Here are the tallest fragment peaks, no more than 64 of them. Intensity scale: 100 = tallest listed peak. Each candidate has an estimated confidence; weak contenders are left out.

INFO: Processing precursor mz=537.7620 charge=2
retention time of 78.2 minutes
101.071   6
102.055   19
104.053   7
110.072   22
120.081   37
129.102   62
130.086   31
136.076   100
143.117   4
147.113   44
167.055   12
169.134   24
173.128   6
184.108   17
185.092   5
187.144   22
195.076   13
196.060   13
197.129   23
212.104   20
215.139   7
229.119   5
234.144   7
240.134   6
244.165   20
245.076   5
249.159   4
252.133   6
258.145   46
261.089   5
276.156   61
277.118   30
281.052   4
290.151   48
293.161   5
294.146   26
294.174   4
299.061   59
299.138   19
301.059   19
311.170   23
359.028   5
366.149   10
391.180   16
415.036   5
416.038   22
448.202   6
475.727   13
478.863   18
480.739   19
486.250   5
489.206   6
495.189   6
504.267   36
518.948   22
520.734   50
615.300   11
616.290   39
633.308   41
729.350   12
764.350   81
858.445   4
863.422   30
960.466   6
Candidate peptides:
#1 NPVMELN(deam)EK [99%]
PTMs: deamidation on N7
Theoretical neutral mass: 1073.5063 Da
Precursor error: +2.9 ppm
Share of listed intensity explained: 53%
Bond coverage: 8 of 8
Precursor neutral mass: 1073.509 Da
Residues the ladder does not order: none
Assignments:
- 102.06: immonium E
- 104.05: immonium M
- 129.10: y1-H2O
- 130.09: y1-NH3
- 147.11: y1
- 169.13: internal-PV-CO
- 184.11: a2
- 195.08: b2-NH3
- 197.13: internal-PV
- 212.10: b2
- 229.12: internal-LN(deam)
- 245.08: internal-N(deam)E
- 258.15: y2-H2O
- 261.09: internal-ME
- 276.16: y2
- 293.16: b3-H2O
- 294.15: b3-NH3
- 311.17: b3
- 391.18: y3
- 480.74: y8^2
- 486.25: y4-H2O
- 504.27: y4
- 615.30: y5-H2O
- 616.29: y5-NH3
- 633.31: y5
- 764.35: y6
- 863.42: y7
- 960.47: y8

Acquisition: Species of origin: Homo sapiens. The sample: material: colorectal tissue, microdissected cells (FFPE); clinical group: cancer. The sample was digested using trypsin. Fragmentation: HCD.